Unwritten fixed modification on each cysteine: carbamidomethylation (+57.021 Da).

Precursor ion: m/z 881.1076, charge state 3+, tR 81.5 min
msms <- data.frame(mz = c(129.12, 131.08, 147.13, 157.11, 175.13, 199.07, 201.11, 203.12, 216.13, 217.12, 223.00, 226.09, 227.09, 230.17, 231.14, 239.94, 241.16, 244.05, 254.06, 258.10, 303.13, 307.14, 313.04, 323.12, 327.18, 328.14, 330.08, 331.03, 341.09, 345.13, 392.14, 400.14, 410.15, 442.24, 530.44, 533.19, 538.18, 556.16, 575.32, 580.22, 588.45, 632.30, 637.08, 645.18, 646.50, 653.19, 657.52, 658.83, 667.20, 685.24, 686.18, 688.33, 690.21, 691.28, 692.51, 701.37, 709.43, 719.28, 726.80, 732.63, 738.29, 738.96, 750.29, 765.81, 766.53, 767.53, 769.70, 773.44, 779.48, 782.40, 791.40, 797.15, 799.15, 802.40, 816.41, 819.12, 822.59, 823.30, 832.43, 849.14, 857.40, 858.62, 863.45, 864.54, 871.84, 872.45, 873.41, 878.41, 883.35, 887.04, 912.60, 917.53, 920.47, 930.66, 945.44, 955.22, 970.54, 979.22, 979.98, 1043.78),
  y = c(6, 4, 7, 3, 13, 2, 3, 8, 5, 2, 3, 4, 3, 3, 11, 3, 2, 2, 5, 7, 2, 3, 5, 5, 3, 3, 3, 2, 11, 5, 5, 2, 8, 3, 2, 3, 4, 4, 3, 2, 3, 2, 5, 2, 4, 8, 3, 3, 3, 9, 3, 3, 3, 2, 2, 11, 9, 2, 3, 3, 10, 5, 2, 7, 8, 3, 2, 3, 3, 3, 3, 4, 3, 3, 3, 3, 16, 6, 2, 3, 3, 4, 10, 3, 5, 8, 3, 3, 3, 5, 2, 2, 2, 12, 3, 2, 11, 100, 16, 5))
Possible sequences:
1. [-17.0265]-QAASSQEPSELEELRGKNESLTVR, 98%
Mods: cyclisation to pyroglutamate on the N-terminus
Calculated mass: 2640.2991 Da
Error: +0.7 ppm
Intensity explained: 36%
Bonds covered: 9 of 23
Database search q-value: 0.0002
Organism: Mus musculus
Neutral mass: 2640.301 Da
Order taken from the database: Q1-A3, S5-Q6, S9-E10, L11-E12, E13-E19, S20-V23
Peak labels: 175.13 y1+; 226.09 a3+; 254.06 b3+; 341.09 b4+; 556.16 b6+; 575.32 y5+; 653.19 y17+++; 685.24 b7+ or b13++; 701.37 y12++; 782.40 b8+; 822.59 y14++; 930.66 y16++; 979.22 y17++

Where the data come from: The sample derives from Mus musculus. Recorded for this sample: material: foetal testis; time: embryonic day 16.5; genotype: Spocd1 HA-tagged (Spocd1HA/+); treatment: benzonase; extract: anti-HA immunoprecipitation. Proteins were digested with trypsin. Instrument: Orbitrap Fusion Lumos (fragmentation by HCD). Fragment tolerance: 0.5 m/z.